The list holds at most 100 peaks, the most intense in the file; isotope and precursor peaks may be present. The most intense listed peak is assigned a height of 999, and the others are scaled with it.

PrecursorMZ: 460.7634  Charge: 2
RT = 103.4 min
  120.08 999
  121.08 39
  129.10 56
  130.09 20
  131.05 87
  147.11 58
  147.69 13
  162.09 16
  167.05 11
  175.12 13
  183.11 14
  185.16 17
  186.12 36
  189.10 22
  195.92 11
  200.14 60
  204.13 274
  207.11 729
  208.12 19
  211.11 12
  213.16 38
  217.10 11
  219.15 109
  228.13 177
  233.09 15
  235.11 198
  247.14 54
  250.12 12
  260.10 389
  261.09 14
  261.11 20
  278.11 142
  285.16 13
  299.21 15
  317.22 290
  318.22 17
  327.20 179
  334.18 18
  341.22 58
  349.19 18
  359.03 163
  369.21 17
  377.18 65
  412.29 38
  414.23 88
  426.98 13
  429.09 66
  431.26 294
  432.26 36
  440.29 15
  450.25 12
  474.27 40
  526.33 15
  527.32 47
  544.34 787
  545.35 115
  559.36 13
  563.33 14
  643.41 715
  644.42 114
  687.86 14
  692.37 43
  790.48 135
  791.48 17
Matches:
- [Carbamyl]-SFVLNLGK (confidence 90%)
Modified residues: carbamylation on the N-terminus; Chemical formula: C42H69N11O12; Mass error: -0.5 ppm; Intensity explained: 79%; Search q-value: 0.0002; Observed mass: 919.512 Da
Annotated peaks: 147.11 [y1] | 204.13 [y2] | 317.22 [y3] | 431.26 [y4] | 544.34 [y5] | 643.41 [y6] | 790.48 [y7] | 131.05 [b1] | 278.11 [b2] | 377.18 [b3] | 129.10 [y1-H2O] | 130.09 [y1-NH3] | 186.12 [y2-H2O] | 299.21 [y3-H2O] | 414.23 [y4-NH3] | 527.32 [y5-NH3] | 260.10 [b2-H2O] | 250.12 [a2] | 349.19 [a3] | 185.16 [int VL-CO] | 200.14 [int LN-CO] | 213.16 [int VL] | 219.15 [int FV-CO] | 228.13 [int LN] | 247.14 [int FV] | 285.16 [int NLG] | 327.20 [int VLN] | 341.22 [int LNL] | 440.29 [int VLNL] | 474.27 [int FVLN] | 120.08 [imm. F] | 121.08 [imm. F isotope] | 261.11 [b2-H2O isotope] | 318.22 [y3 isotope] | 432.26 [y4 isotope] | 545.35 [y5 isotope] | 644.42 [y6 isotope] | 791.48 [y7 isotope]

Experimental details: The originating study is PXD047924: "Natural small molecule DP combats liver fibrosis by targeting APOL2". Taxonomy: Homo sapiens. Sample conditions: strain: LX-2; material: hepatic stellate cells (live-cell labeling); comparison: 10 µM DP-PT probe versus no-probe control. Peptides were generated by digestion with trypsin. Instrument used: Q Exactive. Fragmentation used: HCD.